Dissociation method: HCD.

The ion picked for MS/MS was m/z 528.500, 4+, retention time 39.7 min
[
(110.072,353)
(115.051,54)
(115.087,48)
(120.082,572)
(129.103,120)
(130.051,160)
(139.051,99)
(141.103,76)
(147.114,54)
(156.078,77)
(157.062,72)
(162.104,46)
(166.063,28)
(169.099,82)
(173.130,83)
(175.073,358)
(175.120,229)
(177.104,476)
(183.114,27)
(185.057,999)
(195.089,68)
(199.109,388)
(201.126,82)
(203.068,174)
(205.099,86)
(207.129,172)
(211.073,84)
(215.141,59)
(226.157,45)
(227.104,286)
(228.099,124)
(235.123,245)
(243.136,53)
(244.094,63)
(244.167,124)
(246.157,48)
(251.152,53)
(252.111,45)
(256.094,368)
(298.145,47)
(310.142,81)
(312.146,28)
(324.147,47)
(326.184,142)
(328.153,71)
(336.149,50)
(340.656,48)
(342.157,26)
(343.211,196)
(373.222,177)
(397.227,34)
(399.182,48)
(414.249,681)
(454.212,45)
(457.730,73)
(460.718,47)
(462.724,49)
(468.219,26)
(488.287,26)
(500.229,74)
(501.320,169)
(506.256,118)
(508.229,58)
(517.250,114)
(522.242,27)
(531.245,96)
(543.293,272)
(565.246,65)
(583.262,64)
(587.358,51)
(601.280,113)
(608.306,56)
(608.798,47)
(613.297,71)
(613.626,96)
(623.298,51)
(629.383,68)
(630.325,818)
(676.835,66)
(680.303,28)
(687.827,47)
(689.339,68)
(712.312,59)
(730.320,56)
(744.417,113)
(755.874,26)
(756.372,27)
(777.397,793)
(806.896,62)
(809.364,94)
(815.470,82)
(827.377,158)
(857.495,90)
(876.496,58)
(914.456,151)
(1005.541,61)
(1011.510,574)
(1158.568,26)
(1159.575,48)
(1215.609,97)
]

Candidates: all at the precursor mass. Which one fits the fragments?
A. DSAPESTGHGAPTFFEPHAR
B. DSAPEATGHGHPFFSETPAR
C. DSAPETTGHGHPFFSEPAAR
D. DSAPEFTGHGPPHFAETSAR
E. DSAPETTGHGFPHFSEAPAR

Chosen: E (DSAPETTGHGFPHFSEAPAR). b and y ions matched to peaks: 5 for A, 6 for B, 14 for C, 4 for D and 18 for E.

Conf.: 99%
Peaks accounted for: 110.072 (imm H) | 120.082 (imm F) | 141.103 (internal-AP-CO) | 169.099 (internal-AP) | 175.073 (a2) | 175.120 (y1) | 177.104 (internal-GF-CO) | 185.057 (b2-H2O) | 195.089 (internal-GH) | 199.109 (internal-PE-CO) | 203.068 (b2) | 205.099 (internal-GF) | 227.104 (internal-PE) | 235.123 (internal-PH) | 246.157 (y2) | 252.111 (internal-GHG) | 256.094 (b3-H2O) | 310.142 (internal-PET-H2O) | 326.184 (y3-NH3) | 328.153 (internal-PET) | 342.157 (internal-HGF) | 343.211 (y3) | 397.227 (y4-NH3) | 399.182 (internal-GHGF) | 414.249 (y4) | 457.730 (y8++) | 506.256 (y9++) | 543.293 (y5) | 608.306 (y11++) | 613.297 (y17+++) | 613.626 (y17+++ isotope) | 630.325 (y6) | 676.835 (y12++) | 755.874 (y14++) | 756.372 (y14++ isotope) | 777.397 (y7) | 914.456 (y8) | 1011.510 (y9) | 1158.568 (y10) | 1215.609 (y11)